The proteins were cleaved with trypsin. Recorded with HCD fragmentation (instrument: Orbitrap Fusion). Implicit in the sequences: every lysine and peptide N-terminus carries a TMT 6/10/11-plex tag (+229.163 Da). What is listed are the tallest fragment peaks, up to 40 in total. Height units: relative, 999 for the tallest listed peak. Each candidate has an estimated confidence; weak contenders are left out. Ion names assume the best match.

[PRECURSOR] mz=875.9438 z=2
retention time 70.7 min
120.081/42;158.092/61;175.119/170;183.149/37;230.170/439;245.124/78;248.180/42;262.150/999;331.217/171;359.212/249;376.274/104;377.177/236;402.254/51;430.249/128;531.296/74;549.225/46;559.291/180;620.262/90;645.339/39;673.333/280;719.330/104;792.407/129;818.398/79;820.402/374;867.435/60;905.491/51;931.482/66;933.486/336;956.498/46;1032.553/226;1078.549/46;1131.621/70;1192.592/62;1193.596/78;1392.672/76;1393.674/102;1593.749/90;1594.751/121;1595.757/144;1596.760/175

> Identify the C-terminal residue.
Arginine [R].

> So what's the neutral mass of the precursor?
Applying (m/z − 1.00728) × 2 yields 1749.873 Da.

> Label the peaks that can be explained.
m/z 262.150: y2
m/z 230.170: cleaved tag
m/z 820.402: b5
m/z 933.486: b6
m/z 673.333: b4
m/z 359.212: b1
m/z 377.177: y3
m/z 1032.553: b7
m/z 559.291: b3
m/z 331.217: a1
m/z 175.119: y1
m/z 792.407: a5
m/z 430.249: b2
m/z 719.330: y7
m/z 1393.674: y13+i
m/z 620.262: y6
m/z 818.398: y8
m/z 1193.596: y11+i
m/z 245.124: y2-NH3
m/z 1392.672: y13
m/z 531.296: a3
m/z 1131.621: b8
m/z 931.482: y9
m/z 1192.592: y11
m/z 158.092: y1-NH3
m/z 867.435: prec-NH3²⁺
m/z 905.491: a6
m/z 402.254: a2
m/z 549.225: y5
m/z 1078.549: y10
m/z 120.081: F immonium
m/z 645.339: a4

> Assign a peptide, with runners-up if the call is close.
EAENFLVVAGDDSR, probability 99%

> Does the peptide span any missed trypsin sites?
No site was missed.

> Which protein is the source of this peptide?
Trypsin eta (etaTry, P42279), residues 80 to 93; it is shared, with other genes numbering 1.